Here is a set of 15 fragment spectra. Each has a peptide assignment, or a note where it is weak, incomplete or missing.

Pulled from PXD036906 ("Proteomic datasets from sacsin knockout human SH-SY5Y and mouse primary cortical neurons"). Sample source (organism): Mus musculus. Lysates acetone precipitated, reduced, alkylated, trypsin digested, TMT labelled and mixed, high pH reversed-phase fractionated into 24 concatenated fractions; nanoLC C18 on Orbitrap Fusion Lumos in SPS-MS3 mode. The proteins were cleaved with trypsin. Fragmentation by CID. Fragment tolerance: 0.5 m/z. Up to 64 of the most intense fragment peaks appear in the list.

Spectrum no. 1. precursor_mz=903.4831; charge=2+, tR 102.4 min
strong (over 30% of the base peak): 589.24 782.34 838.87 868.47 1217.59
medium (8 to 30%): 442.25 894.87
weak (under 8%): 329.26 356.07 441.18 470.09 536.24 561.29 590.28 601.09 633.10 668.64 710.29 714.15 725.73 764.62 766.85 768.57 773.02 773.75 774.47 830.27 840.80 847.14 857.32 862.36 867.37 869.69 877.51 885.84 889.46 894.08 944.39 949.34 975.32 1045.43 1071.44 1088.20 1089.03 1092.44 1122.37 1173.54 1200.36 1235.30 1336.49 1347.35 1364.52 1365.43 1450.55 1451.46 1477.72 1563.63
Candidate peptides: {"(tmt)-VLFNQLY(ph)ENK(tmt)": 0.30}
Ion assignments:
b1: 329.26
b2: 442.25
b3: 589.24
b3 iso1: 590.28
y4: 862.36
b6: 944.39
y5: 975.32
y7-NH3: 1200.36
y7: 1217.59
y8: 1364.52
y8 iso1: 1365.43
y9: 1477.72

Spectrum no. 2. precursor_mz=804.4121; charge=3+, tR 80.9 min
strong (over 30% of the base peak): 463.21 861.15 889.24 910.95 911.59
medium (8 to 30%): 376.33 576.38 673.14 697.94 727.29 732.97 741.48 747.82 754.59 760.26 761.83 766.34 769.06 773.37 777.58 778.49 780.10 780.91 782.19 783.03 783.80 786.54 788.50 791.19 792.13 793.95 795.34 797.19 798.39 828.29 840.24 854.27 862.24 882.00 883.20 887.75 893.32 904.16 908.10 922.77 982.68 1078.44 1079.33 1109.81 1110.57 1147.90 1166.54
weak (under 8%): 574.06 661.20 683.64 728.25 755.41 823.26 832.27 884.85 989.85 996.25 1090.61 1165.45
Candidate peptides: none found

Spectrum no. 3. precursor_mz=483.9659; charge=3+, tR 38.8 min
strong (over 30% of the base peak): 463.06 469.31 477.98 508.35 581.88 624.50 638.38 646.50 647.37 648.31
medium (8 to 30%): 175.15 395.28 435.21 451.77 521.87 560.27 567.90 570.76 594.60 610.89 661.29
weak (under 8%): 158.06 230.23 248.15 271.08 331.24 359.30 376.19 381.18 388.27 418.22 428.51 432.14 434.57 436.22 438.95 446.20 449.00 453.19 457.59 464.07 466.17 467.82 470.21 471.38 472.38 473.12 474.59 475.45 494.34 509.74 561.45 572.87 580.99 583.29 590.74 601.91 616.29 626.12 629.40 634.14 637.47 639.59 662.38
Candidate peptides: {"(tmt)-TTK(tmt)PEFLR": 0.95}
Ion assignments:
y1: 175.15
b3 2+: 395.28
b2: 432.14
y3: 435.21
y3 iso1: 436.22
precursor-H2O 3+: 477.98
b5 2+: 508.35
y7 2+: 560.27
b6 2+: 581.88
b7 2+: 638.38
y5: 661.29
y5 iso1: 662.38

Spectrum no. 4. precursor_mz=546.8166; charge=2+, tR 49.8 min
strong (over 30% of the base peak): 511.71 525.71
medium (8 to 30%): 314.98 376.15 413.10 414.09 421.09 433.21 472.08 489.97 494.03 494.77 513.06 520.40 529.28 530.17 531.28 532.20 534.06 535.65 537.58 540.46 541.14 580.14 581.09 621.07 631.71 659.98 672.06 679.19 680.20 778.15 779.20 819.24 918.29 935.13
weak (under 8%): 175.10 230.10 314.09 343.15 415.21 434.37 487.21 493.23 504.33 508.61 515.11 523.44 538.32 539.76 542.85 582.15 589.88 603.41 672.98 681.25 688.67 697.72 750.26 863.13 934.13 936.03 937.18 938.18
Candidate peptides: {"(tmt)-LEAEFVR": 0.50}
Ion assignments:
b1: 343.15
y3: 421.09
b2: 472.08
a3: 515.11
precursor-H2O 2+: 537.58
y5: 621.07
b4: 672.06
b4 iso1: 672.98
y6: 750.26
b5: 819.24
b6: 918.29

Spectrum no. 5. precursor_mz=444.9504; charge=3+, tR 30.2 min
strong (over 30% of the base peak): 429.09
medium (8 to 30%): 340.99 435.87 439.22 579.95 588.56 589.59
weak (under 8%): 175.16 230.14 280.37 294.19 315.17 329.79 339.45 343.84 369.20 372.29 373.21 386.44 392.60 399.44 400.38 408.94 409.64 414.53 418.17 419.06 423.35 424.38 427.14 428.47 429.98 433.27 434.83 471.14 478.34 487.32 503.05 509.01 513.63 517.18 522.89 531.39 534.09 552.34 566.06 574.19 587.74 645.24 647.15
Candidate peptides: {"(tmt)-SAVSAVGK(tmt)R": 0.45}
Ion assignments:
y1: 175.16
precursor-H2O 3+: 439.22
b3: 487.32
b8 2+: 579.95

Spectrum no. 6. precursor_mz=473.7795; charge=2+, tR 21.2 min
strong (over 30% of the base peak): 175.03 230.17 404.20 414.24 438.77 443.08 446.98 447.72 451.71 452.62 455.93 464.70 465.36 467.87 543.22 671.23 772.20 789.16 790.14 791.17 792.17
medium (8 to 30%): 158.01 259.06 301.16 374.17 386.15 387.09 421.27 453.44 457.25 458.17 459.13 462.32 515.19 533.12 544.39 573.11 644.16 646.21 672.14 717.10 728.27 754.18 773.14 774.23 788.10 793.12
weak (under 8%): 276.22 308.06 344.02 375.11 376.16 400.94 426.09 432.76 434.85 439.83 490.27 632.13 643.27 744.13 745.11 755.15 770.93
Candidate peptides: no confident match

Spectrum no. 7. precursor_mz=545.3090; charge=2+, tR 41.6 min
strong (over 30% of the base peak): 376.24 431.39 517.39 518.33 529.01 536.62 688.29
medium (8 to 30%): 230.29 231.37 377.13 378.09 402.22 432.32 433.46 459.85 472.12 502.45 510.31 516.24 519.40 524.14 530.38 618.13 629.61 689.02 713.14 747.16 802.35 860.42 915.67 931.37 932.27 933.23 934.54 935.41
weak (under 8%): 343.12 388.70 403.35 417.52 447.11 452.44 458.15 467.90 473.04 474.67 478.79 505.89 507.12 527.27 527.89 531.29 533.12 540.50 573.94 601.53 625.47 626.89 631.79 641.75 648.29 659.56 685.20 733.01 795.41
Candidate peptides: {"(tmt)-IESENLR": 0.80}
Ion assignments:
b1: 343.12
y3: 402.22
y3 iso1: 403.35
b2: 472.12
b2 iso1: 473.04
precursor-H2O 2+: 536.62
y5: 618.13
b4: 688.29
y6: 747.16
b5: 802.35

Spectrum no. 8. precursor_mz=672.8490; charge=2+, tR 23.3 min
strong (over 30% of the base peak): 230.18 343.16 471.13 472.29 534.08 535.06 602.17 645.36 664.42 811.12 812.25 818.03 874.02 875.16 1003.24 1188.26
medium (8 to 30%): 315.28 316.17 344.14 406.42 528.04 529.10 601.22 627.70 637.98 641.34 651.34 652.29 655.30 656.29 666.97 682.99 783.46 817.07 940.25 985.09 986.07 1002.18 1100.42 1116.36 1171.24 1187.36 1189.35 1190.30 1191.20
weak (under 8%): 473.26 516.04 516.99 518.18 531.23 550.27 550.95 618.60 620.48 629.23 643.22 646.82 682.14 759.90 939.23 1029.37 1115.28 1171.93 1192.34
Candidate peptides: {"(tmt)-LQGPGEQC(cam)AR": 0.65}
Ion assignments:
b1: 343.16
b2: 471.13
y4-H2O: 516.04
y4-NH3: 516.99
b3: 528.04
y4: 534.08
b5: 682.14
b6: 811.12
y7: 817.07
y8: 874.02
b7: 939.23
y9: 1002.18

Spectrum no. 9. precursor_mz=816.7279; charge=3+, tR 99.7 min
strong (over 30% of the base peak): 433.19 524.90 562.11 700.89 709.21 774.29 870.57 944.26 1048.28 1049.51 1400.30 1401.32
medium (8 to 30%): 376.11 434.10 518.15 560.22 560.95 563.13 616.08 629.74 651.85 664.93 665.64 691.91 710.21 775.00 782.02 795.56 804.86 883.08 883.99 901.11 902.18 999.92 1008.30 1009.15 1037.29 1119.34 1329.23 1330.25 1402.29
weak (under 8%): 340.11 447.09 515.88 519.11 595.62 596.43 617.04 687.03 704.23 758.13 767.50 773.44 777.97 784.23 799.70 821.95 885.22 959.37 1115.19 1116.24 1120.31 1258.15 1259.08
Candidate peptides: {"(tmt)-TWC(cam)GS(ph)PPYAAPELFEGK(tmt)": 0.65, "(tmt)-T(ph)WC(cam)GSPPYAAPELFEGK(tmt)": 0.35}
Localization is not certain.
From protein: Serine/threonine-protein kinase SIK3 (Sik3, Q6P4S6)
Taxon: Mus musculus
Ion assignments for the leading candidate:
y1: 376.11
y2: 433.19
y2 iso1: 434.10
y7 2+: 524.90
y8 2+: 560.22
y3: 562.11
y3 iso1: 563.13
y9 2+: 595.62
b9-H3PO4 2+: 616.08
b8 2+: 629.74
b10-H3PO4 2+: 651.85
b9 2+: 665.64
b10 2+: 700.89
y4: 709.21
y4 iso1: 710.21
y12 2+: 774.29
b12-H2O 2+: 804.86
b13 2+: 870.57
b5-H2O: 883.08
b5-H2O iso1: 883.99
b5: 901.11
b5 iso1: 902.18
b14 2+: 944.26
b15-H3PO4 2+: 959.37
b15 2+: 1008.30
b16 2+: 1037.29
y7: 1048.28
y8: 1119.34
y8 iso1: 1120.31
b9: 1329.23
b9 iso1: 1330.25
b10: 1400.30

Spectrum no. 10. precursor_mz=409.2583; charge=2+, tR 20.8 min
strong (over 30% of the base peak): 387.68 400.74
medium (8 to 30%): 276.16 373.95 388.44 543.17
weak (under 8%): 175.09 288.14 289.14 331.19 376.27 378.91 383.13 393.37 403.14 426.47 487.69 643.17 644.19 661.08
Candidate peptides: no confident match

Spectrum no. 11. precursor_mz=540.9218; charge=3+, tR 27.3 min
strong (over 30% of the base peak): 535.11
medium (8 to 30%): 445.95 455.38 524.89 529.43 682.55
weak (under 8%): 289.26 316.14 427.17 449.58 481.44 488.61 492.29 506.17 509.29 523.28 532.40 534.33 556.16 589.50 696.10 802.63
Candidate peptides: unknown

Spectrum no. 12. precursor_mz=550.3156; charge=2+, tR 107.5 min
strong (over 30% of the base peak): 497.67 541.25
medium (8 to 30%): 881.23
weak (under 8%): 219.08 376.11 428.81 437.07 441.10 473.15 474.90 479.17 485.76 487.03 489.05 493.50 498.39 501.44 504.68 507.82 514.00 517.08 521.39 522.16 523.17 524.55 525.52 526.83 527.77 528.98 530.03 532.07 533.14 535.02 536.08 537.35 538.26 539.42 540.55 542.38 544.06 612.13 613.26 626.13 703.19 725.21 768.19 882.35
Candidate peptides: no confident match

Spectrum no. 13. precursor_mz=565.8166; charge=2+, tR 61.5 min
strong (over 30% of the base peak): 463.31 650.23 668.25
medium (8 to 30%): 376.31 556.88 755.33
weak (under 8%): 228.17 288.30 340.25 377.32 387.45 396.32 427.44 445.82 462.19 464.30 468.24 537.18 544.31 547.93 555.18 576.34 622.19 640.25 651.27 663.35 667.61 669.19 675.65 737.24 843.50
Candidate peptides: {"(ac)-LPSQEASK(tmt)": 0.55}
Ion assignments:
y1: 376.31
y1 iso1: 377.32
y5 2+: 396.32
y2: 463.31
y2 iso1: 464.30
b4: 468.24
precursor-H2O 2+: 556.88
b6-H2O: 650.23
y4: 663.35
b6: 668.25
b6 iso1: 669.19
b7-H2O: 737.24
b7: 755.33

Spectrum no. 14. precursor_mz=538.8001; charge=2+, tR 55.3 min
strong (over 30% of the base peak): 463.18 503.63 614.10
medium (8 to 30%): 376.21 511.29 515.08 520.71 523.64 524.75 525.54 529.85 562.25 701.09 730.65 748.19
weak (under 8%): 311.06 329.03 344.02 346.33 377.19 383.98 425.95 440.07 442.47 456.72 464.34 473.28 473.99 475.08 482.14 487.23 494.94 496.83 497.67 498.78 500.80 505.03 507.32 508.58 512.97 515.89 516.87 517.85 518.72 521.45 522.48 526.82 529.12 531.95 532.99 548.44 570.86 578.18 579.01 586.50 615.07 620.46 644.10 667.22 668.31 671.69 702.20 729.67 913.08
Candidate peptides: {"(ac)-AGSAWVSK(tmt)": 0.55}
Ion assignments:
b4-H2O: 311.06
b4: 329.03
y1: 376.21
y1 iso1: 377.19
y2: 463.18
y2 iso1: 464.34
b5: 515.08
b5 iso1: 515.89
precursor-H2O 2+: 529.85
y3: 562.25
b6: 614.10
b6 iso1: 615.07
b7: 701.09
b7 iso1: 702.20
y4: 748.19

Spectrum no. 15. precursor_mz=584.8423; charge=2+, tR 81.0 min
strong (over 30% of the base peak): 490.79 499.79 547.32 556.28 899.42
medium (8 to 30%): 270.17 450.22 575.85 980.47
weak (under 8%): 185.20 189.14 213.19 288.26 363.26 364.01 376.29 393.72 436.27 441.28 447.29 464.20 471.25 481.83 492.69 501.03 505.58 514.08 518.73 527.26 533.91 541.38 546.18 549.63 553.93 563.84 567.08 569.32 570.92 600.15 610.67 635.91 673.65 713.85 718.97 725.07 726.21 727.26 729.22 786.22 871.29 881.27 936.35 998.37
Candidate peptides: no reliable match